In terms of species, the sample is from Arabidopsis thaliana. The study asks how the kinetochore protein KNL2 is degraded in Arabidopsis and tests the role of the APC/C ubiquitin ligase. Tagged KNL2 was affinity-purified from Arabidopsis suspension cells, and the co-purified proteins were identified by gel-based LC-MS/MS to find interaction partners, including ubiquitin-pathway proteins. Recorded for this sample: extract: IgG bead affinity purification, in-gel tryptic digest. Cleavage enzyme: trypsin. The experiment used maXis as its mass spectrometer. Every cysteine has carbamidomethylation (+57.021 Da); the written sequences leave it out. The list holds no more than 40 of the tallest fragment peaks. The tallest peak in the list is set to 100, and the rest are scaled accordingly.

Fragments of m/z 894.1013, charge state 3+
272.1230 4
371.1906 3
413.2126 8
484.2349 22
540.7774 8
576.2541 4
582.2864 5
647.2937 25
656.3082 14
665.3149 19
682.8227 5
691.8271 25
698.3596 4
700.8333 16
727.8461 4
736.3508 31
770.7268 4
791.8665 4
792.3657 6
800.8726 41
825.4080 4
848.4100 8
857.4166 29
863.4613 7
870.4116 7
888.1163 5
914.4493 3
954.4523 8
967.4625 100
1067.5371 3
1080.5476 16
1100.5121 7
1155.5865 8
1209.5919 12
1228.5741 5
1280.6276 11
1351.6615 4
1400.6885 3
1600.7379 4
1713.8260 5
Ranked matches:
#1 HFGSFAPLGGEQTAAELPGDWVSIGH: 0.99
Calculated monoisotopic mass: 2679.2718 Da
Precursor mass error: +3.8 ppm
Bond coverage: 13 of 25
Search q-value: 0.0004
Precursor neutral mass: 2679.282 Da
Fragment annotation: y9 (967.4625), b16++ (800.8726), b15++ (736.3508), b6 (647.2937), b14-H2O++ (691.8271), y9++ (484.2349), b13++ (665.3149), y10 (1080.5476), b14++ (700.8333), b13-H2O++ (656.3082), y11 (1209.5919), y12 (1280.6276), b17-H2O++ (848.4100), y10++ (540.7774), y4 (413.2126), y8 (870.4116), b11 (1100.5121), b16-NH3++ (792.3657), b12 (1228.5741), internal PLGGEQ (582.2864), b17 (1713.8260), internal AAE (272.1230), y6 (698.3596), b16-H2O++ (791.8665), y13 (1351.6615), b5 (576.2541), b16 (1600.7379), b9 (914.4493)